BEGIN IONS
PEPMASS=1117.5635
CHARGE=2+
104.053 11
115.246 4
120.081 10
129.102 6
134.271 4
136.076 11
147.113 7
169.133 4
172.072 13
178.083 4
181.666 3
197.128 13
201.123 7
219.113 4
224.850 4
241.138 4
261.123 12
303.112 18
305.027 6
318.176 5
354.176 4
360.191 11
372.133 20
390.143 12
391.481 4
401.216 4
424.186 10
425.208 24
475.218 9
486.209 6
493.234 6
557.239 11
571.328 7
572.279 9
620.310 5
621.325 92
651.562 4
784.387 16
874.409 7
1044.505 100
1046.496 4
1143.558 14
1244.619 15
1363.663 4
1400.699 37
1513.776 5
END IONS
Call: NGMSIAFLGVTVPYYPVYDK, 0.99
Error: -0.2 ppm
Share of listed intensity explained: 86%
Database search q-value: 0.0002
Peak labels:
  1044.505 y8
  621.325 y5
  1400.699 y12
  425.208 y3
  372.133 b4-H2O
  303.112 b3
  784.387 y6
  1244.619 y10
  1143.558 y9
  172.072 b2
  197.128 int. VP
  390.143 b4
  261.123 int. PY
  557.239 b6-NH3
  104.053 immonium M
  136.076 immonium Y
  360.191 int. VPY
  120.081 immonium F
  424.186 int. PYY
  475.218 int. PVYD
  201.123 int. SI
  874.409 b9-NH3
  147.113 y1
  129.102 y1-H2O
  1513.776 y13
  620.310 int. PYYPV
  219.113 int. AF
  169.133 int. VP-CO

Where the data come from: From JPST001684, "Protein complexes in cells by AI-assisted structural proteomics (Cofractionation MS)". This sample is of Bacillus subtilis subsp. subtilis str. 168 origin. B. subtilis 168 cells crosslinked in cell with DSSO or untreated, lysed, native size-exclusion co-fractionation, trypsin digestion, C18 cleanup; label-free LC-MS/MS on Q Exactive HF with Ultimate 3000, 90 min gradient; MaxQuant peak lists. Sample conditions: strain: 168. The proteins had been digested by trypsin.